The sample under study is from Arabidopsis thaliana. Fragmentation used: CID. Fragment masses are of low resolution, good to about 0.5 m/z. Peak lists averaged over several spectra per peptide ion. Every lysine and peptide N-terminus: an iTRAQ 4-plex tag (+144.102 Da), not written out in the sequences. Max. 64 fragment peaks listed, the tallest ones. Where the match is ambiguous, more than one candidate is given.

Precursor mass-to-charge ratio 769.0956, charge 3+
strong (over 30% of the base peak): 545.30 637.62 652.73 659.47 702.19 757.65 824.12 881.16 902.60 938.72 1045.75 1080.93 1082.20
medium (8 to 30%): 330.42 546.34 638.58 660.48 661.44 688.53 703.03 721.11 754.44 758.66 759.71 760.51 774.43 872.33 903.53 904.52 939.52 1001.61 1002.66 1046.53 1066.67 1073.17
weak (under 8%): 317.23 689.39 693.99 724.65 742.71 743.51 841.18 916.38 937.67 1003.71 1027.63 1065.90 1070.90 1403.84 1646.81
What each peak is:
- 659.47: y4
- 902.60: y7 +GAD
- 1001.61: y8 +V
- 637.62: y9²⁺ +K
- 702.19: y10²⁺ +E
- 881.16: y13²⁺ +NDE
- 938.72: y14²⁺ +D
- 1045.75: y16²⁺ +TL
- 317.23: b2 +AT
- 545.30: b4 +LD
- 652.73: b9²⁺
- 1403.84: b10 +V
- 1065.90: b16²⁺
- 330.42: y4²⁺ or b5²⁺
- 774.43: y5 or b6
- 824.12: y12²⁺ or b13²⁺
- 660.48: y4 M+1
- 1002.66: y8 M+1
Shortlist: {"ATLDNDEEKVGADIVKR": "98%"}
Modifications: only the fixed ones | Formula: C90[13C]9H169N26[15N]3O33 | Calculated mass: 2304.2651 Da | Bond coverage: 10 of 16 | From protein: Chaperonin 60 subunit beta 1, chloroplastic (CPN60B1, P21240) | Residues whose order the peaks leave open: N5-E7, G11-D13, I14-K16